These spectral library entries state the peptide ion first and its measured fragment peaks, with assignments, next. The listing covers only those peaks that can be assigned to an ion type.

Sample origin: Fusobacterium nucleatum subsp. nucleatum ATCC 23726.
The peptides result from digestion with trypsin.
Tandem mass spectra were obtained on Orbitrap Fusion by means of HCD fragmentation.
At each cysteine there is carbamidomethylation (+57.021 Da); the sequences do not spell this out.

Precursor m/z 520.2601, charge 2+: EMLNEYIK
102.055 <15> (a1)
104.053 <13> (M immonium)
129.102 <59> (y1-18)
130.086 <44> (y1-17)
136.076 <100> (Y immonium)
147.113 <88> (y1)
233.096 <61> (a2)
242.187 <9> (y2-18)
243.080 <12> (b2-18)
260.198 <49> (y2)
261.091 <14> (b2)
356.165 <7> (b3-18)
357.178 <47> (internal LNE)
406.199 <7> (internal EYI)
407.157 <73> (internal NEY)
423.261 <39> (y3)
534.293 <19> (y4-18)
552.304 <28> (y4)
599.251 <20> (b5-18)
649.321 <27> (y5-17)
666.348 <70> (y5)
779.432 <48> (y6)
Conf.: 99%

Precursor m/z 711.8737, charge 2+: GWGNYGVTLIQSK
129.102 <46> (y1-18)
130.086 <21> (y1-17)
136.076 <53> (Y immonium)
147.113 <40> (y1)
159.092 <47> (W immonium)
172.072 <15> (internal GN)
173.129 <21> (internal VT-28)
187.144 <12> (internal TL-28)
201.124 <20> (internal VT)
215.139 <26> (internal TL)
216.113 <100> (a2)
234.145 <41> (y2)
240.135 <12> (internal GVT-18)
242.150 <15> (internal IQ)
244.109 <85> (b2)
258.145 <24> (internal GVT)
344.194 <40> (y3-18)
345.178 <49> (y3-17)
362.204 <48> (y3)
371.230 <24> (internal GVTL)
475.289 <55> (y4)
561.211 <13> (b5-17)
588.373 <27> (y5)
689.421 <70> (y6)
788.490 <18> (y7)
845.511 <65> (y8)
1008.575 <18> (y9)
1179.633 <28> (y11)
Conf.: 99%

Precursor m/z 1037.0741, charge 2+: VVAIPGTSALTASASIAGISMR
171.113 <3> (internal VA)
171.150 <21> (a2)
175.119 <5> (y1)
199.145 <68> (b2)
215.140 <3> (internal LT)
238.119 <6> (internal PGT-18)
256.130 <9> (internal PGT)
270.182 <97> (b3)
284.198 <6> (internal VAI)
343.162 <4> (internal PGTS)
355.272 <10> (a4)
383.267 <4> (b4)
393.193 <7> (y3)
414.200 <10> (internal PGTSA)
527.284 <7> (internal PGTSAL)
563.299 <6> (y5)
634.337 <10> (y6)
747.421 <4> (y7)
834.454 <12> (y8)
836.941 <3> (y18-18^2)
845.947 <6> (y18^2)
905.491 <11> (y9)
992.523 <26> (y10)
1063.561 <26> (y11)
1164.608 <42> (y12)
1277.693 <22> (y13)
1348.730 <12> (y14)
1435.763 <13> (y15)
1536.810 <4> (y16)
1593.832 <7> (y17)
1672.874 <7> (y18-18)
1690.885 <100> (y18)
Conf.: 99%